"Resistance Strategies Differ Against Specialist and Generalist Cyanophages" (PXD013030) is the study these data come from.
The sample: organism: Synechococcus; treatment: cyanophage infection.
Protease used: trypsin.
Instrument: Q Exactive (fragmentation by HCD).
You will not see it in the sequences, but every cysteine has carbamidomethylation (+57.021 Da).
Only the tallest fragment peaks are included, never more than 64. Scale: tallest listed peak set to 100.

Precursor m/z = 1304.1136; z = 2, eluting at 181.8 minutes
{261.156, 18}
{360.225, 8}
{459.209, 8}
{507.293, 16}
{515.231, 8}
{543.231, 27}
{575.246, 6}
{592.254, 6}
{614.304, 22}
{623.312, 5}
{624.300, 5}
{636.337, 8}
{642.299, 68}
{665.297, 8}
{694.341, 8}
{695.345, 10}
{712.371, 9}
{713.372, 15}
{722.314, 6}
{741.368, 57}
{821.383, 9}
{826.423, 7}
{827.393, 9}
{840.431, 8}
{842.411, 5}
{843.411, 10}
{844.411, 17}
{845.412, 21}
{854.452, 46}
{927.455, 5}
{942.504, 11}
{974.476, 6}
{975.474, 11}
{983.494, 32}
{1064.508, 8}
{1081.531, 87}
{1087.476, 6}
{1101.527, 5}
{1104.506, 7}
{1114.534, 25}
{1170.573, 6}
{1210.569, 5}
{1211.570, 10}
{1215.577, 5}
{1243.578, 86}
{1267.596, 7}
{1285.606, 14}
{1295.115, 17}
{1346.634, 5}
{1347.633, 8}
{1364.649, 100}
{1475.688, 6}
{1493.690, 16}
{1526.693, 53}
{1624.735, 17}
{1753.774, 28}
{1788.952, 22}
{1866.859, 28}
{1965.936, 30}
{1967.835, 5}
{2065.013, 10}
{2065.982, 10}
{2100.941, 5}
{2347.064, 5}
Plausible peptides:
- GQYGHVVIEMEPGEPGSGFEFVNK (very strong)
Chemical formula: C117H171N29O37S
Theoretical neutral mass: 2606.2111 Da
Matched intensity: 79%
Backbone bonds with an ion: 18 of 23
Annotation:
{261.156, 18} "y2"
{360.225, 8} "y3"
{459.209, 8} "unassigned"
{507.293, 16} "y4"
{515.231, 8} "unassigned"
{543.231, 27} "b5"
{575.246, 6} "PGSGFE internal"
{592.254, 6} "unassigned"
{614.304, 22} "a6"
{623.312, 5} "unassigned"
{624.300, 5} "unassigned"
{636.337, 8} "y5"
{642.299, 68} "b6"
{665.297, 8} "unassigned"
{694.341, 8} "unassigned"
{695.345, 10} "unassigned"
{712.371, 9} "unassigned"
{713.372, 15} "a7"
{722.314, 6} "unassigned"
{741.368, 57} "b7"
{821.383, 9} "unassigned"
{826.423, 7} "unassigned"
{827.393, 9} "unassigned"
{840.431, 8} "y7"
{842.411, 5} "unassigned"
{843.411, 10} "unassigned"
{844.411, 17} "unassigned"
{845.412, 21} "unassigned"
{854.452, 46} "b8"
{927.455, 5} "y8"
{942.504, 11} "unassigned"
{974.476, 6} "unassigned"
{975.474, 11} "unassigned"
{983.494, 32} "b9"
{1064.508, 8} "y10-NH3"
{1081.531, 87} "y10"
{1087.476, 6} "unassigned"
{1101.527, 5} "y20++"
{1104.506, 7} "unassigned"
{1114.534, 25} "b10"
{1170.573, 6} "unassigned"
{1210.569, 5} "y11"
{1211.570, 10} "y22++"
{1215.577, 5} "a11"
{1243.578, 86} "b11"
{1267.596, 7} "y12"
{1285.606, 14} "unassigned"
{1295.115, 17} "p-H2O++"
{1346.634, 5} "y13-H2O"
{1347.633, 8} "y13-NH3"
{1364.649, 100} "y13"
{1475.688, 6} "y14-H2O"
{1493.690, 16} "y14"
{1526.693, 53} "b14"
{1624.735, 17} "y15"
{1753.774, 28} "y16"
{1788.952, 22} "unassigned"
{1866.859, 28} "y17"
{1965.936, 30} "y18"
{1967.835, 5} "unassigned"
{2065.013, 10} "y19"
{2065.982, 10} "unassigned"
{2100.941, 5} "b20"
{2347.064, 5} "b22"